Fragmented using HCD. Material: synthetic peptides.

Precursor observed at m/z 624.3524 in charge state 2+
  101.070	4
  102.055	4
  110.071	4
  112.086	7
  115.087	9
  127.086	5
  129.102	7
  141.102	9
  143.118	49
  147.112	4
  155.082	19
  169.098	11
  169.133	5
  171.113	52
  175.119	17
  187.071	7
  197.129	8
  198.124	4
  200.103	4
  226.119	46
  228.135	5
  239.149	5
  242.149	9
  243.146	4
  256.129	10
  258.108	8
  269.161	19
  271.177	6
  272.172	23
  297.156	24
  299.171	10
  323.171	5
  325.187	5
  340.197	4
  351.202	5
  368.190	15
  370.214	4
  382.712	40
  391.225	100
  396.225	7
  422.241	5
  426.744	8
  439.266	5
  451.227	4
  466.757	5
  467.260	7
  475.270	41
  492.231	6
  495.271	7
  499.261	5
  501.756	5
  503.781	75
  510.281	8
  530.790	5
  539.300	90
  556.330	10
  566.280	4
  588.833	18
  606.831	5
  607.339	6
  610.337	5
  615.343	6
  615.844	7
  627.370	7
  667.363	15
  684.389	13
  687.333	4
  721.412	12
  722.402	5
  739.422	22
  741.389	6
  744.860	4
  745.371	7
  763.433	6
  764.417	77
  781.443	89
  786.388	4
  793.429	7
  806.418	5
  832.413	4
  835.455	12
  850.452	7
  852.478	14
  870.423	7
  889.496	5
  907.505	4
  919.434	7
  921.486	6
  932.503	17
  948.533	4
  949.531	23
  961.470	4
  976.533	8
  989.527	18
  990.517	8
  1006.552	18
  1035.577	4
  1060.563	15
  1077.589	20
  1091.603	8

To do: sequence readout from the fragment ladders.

The 2+ precursor at m/z 624.3524 corresponds to a neutral mass of 1246.690 Da.

The y ladder begins at 19.018 (water plus a proton) and is read from the C-terminus:
y1 175.119: +156.101 = R
y2 272.172: +97.053 = P
y 556.330: +284.158 = a gap that may be Q + R (this step gives no order)
y 627.370: +71.040 = A
y 684.389: +57.019 = G
y 781.443: +97.054 = P
y 852.478: +71.035 = A
y 949.531: +97.053 = P
y 1006.552: +57.021 = G
y 1077.589: +71.037 = A
From the end of the y ladder to the whole peptide (MH+): 170.11 = a gap that may be A + V, or G + L/I (this step gives no order)

The b ions, taken from the N-terminus, build up from a proton (1.007):
b2 171.113: +170.106 = a gap that may be A + V, or G + L/I (this step gives no order)
b3 242.149: +71.036 = A
b4 299.171: +57.022 = G
b5 396.225: +97.054 = P
b6 467.260: +71.035 = A
b 976.533: +509.273 = an unresolved gap
How far from the last b ion to MH+ minus water? 253.15 = a gap that may be P + R (this step gives no order)

The steps fix {170.106}AGPAPGA{284.158}PR, where a mass stands for residues that they leave open.

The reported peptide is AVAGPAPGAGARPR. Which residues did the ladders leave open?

170.106 Da is AV, whose residues add up to 170.106.
284.158 Da is GAR, whose residues add up to 284.160.
The whole peptide comes to 1246.689 Da, against 1246.690 measured.

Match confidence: 99%
Peak annotations: 112.086 immonium R-NH3 | 127.086 internal GP-CO | 141.102 internal PA-CO | 143.118 a2+ | 155.082 internal GP | 169.098 internal PA | 171.113 b2+ | 175.119 y1+ | 200.103 internal AGA | 226.119 internal AGP | 228.135 internal VAG | 242.149 b3+ | 271.177 a4+ | 272.172 y2+ | 297.156 internal AGPA | 299.171 b4+ | 323.171 internal GPAP | 325.187 internal VAGP | 382.712 y8-NH3++ | 391.225 y8++ | 396.225 b5+ | 426.744 y9++ | 439.266 a6+ | 451.227 internal PAPGAG | 466.757 y10-NH3++ | 467.260 b6+ | 475.270 y10++ | 495.271 y11-NH3++ | 503.781 y11++ | 510.281 internal PGAGAR | 530.790 y12-NH3++ | 539.300 y12++ | 556.330 y5+ | 588.833 y13++ | 610.337 y6-NH3+ | 615.343 p-H2O++ | 615.844 p-NH3++ | 627.370 y6+ | 667.363 y7-NH3+ | 684.389 y7+ | 764.417 y8-NH3+ | 781.443 y8+ | 835.455 y9-NH3+ | 852.478 y9+ | 932.503 y10-NH3+ | 948.533 a12+ | 949.531 y10+ | 976.533 b12+ | 989.527 y11-NH3+ | 1006.552 y11+ | 1060.563 y12-NH3+ | 1077.589 y12+